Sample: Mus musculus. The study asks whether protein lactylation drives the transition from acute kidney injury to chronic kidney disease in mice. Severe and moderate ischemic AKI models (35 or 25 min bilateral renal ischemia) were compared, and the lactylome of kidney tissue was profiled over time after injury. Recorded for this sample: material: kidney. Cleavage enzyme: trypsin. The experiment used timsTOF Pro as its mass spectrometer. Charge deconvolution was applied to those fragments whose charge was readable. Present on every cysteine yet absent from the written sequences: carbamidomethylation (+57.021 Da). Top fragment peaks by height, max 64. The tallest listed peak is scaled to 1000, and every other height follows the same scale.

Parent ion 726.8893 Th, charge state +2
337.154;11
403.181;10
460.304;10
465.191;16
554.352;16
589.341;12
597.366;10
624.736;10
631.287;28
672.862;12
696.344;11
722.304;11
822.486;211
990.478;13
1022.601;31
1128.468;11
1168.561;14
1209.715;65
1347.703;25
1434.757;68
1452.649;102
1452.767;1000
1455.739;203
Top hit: EDSVK[Lactyl]PGAHLTVK 40% / something else 60%
Peaks accounted for:
337.154;11 none
403.181;10 none
460.304;10 none
465.191;16 none
554.352;16 none
589.341;12 none
597.366;10 y5
624.736;10 none
631.287;28 b5
672.862;12 none
696.344;11 none
722.304;11 none
822.486;211 y8
990.478;13 none
1022.601;31 y9
1128.468;11 none
1168.561;14 none
1209.715;65 none
1347.703;25 none
1434.757;68 none
1452.649;102 none
1452.767;1000 p
1455.739;203 none